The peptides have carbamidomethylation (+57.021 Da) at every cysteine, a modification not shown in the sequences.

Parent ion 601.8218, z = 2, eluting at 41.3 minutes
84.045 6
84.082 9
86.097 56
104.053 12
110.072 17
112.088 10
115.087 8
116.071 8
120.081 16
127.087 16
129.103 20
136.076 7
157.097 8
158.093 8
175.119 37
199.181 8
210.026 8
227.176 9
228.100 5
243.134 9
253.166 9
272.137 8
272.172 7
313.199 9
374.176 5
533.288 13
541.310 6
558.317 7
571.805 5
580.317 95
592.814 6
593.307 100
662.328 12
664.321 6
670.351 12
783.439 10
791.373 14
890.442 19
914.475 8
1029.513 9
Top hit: [Carbamyl]-LRVEELMNR (confidence 85%); alternatively anything else (confidence 15%)
Formula: C49H87N17O16S | Error: +4.4 ppm | Matched intensity: 62% | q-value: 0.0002 | Source protein: Putative Heavy metal efflux system, outer membrane lipoprotein (NITINOP_2328, A0A0S4KY09) | Precursor neutral mass: 1201.629 Da
Labelled peaks: 84.045 E-H2O immonium | 86.097 L/I immonium | 104.053 M immonium | 112.088 R-NH3 immonium | 129.103 a1 | 157.097 b1 | 158.093 y1-NH3 | 175.119 y1 | 243.134 int(EL) | 272.137 y2-NH3 | 313.199 b2 | 374.176 int(ELM) | 533.288 y4 | 541.310 b4 | 592.814 prec-H2O^2 | 593.307 prec-NH3^2 | 662.328 y5 | 670.351 b5 | 783.439 b6 | 791.373 y6 | 890.442 y7 | 914.475 b7 | 1029.513 y8-NH3

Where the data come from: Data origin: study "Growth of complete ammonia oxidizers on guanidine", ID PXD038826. The sample material stems from Candidatus Nitrospira inopinata. Cells lysed in urea/thiourea, reduced with DTT, alkylated with iodoacetamide, trypsin digested, desalted on C18 ZipTips; nanoLC-MS on Q Exactive HF, Orbitrap MS 350-1550 m/z at 120,000 resolution. Proteins were subjected to digestion with trypsin. The peptide ions were fragmented by HCD; the mass spectrometer was Q Exactive HF.